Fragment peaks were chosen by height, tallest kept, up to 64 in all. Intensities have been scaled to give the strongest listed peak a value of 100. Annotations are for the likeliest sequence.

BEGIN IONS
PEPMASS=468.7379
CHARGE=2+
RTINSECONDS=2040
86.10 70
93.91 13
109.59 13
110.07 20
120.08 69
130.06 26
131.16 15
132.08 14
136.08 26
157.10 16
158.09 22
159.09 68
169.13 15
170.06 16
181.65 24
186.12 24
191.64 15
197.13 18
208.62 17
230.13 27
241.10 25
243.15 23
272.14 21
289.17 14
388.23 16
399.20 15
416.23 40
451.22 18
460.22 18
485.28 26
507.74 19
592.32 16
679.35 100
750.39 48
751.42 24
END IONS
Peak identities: 388.23 is y4+, 592.32 is y6+ +GF, 679.35 is y7+ +S, 750.39 is y8+ +A, 158.09 is y1-NH3+, 272.14 is y3-NH3+, 230.13 is a2+, 460.22 is precursor-NH3++, 157.10 is internal VG, 120.08 is immonium F, 159.09 is immonium W
Best match: WASGFVGGR
Posterior probability: 99%
Other candidates: nothing close
Mods: none; Error: -0.1 ppm; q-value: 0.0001; Observed mass: 935.461 Da

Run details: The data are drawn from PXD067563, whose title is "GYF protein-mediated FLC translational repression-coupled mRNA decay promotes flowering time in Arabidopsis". Sample species: Arabidopsis thaliana. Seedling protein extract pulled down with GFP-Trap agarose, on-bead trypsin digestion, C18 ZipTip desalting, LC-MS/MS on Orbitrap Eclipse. Sample conditions: material: seedlings; time: 1 week old; genotype: wild type; treatment: GFP-Trap pull-down; extract: GFP-Trap immunoprecipitate, on-bead digest. Protease used: trypsin. Instrument = Orbitrap Eclipse; fragmentation = HCD.